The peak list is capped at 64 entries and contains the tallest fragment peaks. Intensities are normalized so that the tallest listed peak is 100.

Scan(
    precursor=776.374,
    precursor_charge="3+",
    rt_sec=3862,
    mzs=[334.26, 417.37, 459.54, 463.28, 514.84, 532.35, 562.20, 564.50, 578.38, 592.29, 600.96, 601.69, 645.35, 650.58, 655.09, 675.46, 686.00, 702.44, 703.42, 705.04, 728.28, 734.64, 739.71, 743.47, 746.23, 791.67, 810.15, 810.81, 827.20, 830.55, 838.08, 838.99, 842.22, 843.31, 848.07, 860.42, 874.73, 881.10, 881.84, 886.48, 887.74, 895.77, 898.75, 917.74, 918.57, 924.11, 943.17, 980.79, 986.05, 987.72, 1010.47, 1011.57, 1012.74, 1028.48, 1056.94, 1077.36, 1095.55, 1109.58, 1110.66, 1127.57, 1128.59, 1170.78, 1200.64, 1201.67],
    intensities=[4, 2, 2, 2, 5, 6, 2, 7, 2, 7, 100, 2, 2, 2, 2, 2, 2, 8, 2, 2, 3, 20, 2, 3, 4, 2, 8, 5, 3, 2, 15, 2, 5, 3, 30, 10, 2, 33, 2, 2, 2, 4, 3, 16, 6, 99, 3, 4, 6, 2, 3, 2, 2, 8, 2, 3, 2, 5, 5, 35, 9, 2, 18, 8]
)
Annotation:
417.37,y3
532.35,y4
645.35,y5
702.44,y6
830.55,y7
1200.64,y10
600.96,y10++
650.58,y11++
734.64,y13++
827.20,y15++
562.20,b6
675.46,b7
746.23,b8
860.42,b9
1028.48,b11
514.84,b11++
1127.57,b12
564.50,b12++
728.28,b8-H2O
1010.47,b11-H2O
1109.58,b12-H2O
703.42,y6 M+1
1011.57,b11-H2O M+1
1128.59,b12 M+1
1201.67,y10 M+1
Match: GSAGDC[+71.0371]LANPAVPWSQGIDIER (0.65)
Neutral mass: 2326.100 Da

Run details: Species in the dataset: Mus musculus and Rattus norvegicus. The sample: method: Orbitrap Elite, nanoLC-MS/MS, CID top-10, positive; genotype: wild type; treatment: affinity purification with anti-GluA1-4 antibody mix. Cleaved with trypsin. Which fragmentation method? CID. Fragment tolerance: 0.5 m/z.